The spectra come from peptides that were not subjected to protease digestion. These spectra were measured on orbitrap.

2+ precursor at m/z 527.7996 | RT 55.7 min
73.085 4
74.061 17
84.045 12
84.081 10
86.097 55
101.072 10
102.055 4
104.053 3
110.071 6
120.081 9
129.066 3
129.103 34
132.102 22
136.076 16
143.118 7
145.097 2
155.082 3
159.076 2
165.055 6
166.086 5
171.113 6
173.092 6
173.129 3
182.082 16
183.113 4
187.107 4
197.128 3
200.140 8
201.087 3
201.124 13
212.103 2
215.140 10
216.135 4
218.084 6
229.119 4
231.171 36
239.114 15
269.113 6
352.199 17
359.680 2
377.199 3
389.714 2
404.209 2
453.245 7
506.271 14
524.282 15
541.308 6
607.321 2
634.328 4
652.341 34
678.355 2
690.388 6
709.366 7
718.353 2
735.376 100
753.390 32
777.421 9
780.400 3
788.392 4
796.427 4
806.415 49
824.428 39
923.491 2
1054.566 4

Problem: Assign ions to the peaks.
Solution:
132.102,y1
231.171,y2
239.114,b2
352.199,b3
453.245,b4
524.282,b5
652.341,b6
753.390,b7
377.199,b7^2+
824.428,b8
923.491,b9
506.271,b5-18
634.328,b6-18
735.376,b7-18
806.415,b8-18
404.209,b8-17^2+
74.061,a1
796.427,a8
143.118,internal AV-28
145.097,internal TA-28
155.082,internal TA-18
171.113,internal AV
173.092,internal TA
197.128,internal IT-18
215.140,internal IT
84.045,imm. Q-17
86.097,imm. L/I
101.072,imm. Q
110.071,imm. H

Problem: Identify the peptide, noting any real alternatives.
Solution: {"THITAQTAVL": "almost certain"}

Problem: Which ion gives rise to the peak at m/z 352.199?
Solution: The peak at m/z 352.199 is assigned to b3, which represents the first 3 residues (THI), charge 1+.

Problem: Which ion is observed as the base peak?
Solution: What appears at m/z 735.376 is b7-18, namely the first 7 residues (THITAQT), charge 1+ after loss of water.

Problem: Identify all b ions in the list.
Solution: b2, b3, b4, b5, b6, b7, b8 and b9.

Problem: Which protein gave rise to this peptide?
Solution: S-adenosylhomocysteine hydrolase-like protein 1 (AHCYL1, O43865), residues 152 to 161 (other genes whose proteins hold it: 1).